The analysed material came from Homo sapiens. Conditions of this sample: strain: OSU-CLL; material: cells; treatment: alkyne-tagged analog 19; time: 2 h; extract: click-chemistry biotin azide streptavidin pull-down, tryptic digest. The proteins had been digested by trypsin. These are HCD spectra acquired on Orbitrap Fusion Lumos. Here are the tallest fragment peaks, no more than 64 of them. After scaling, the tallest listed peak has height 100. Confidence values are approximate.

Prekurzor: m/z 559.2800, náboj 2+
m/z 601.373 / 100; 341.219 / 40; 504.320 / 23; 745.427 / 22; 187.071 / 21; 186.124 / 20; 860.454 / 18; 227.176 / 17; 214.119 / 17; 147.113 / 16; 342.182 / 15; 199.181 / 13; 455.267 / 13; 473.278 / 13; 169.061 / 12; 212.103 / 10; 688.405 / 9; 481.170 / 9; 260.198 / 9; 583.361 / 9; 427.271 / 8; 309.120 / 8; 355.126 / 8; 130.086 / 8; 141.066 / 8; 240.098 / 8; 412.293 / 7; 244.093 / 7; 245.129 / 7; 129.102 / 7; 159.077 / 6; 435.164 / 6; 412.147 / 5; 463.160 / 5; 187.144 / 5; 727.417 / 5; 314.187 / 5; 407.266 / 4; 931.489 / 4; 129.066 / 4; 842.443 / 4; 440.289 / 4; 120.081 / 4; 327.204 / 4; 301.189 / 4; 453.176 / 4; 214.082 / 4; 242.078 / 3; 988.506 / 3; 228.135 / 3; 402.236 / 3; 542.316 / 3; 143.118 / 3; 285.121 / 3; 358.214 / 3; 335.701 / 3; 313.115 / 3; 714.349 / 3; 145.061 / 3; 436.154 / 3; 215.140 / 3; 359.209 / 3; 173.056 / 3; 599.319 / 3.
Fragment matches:
* 120.081 = imm(F)
* 129.066 = internal GA
* 129.102 = y1-H2O+
* 130.086 = y1-NH3+
* 145.061 = internal GS
* 147.113 = y1+
* 159.077 = a2+
* 169.061 = b2-H2O+
* 173.056 = internal DG
* 187.071 = b2+
* 240.098 = b3-H2O+
* 244.093 = internal GAD
* 245.129 = internal PF
* 260.198 = y2+
* 301.189 = y5++
* 335.701 = y6-H2O++
* 342.182 = internal PPF
* 355.126 = b4-H2O+
* 358.214 = internal PFI
* 407.266 = y3+
* 412.147 = b5-H2O+
* 455.267 = internal PPFI
* 504.320 = y4+
* 601.373 = y5+
* 688.405 = y6+
* 727.417 = y7-H2O+
* 745.427 = y7+
* 842.443 = y8-H2O+
* 860.454 = y8+
* 931.489 = y9+
* 988.506 = y10+
Best candidate: EGADGSPPFIK (confidence 0.99)
Calculated monoisotopic mass: 1116.5451 Da; Precursor mass error: +0.3 ppm; Share of listed intensity explained: 59%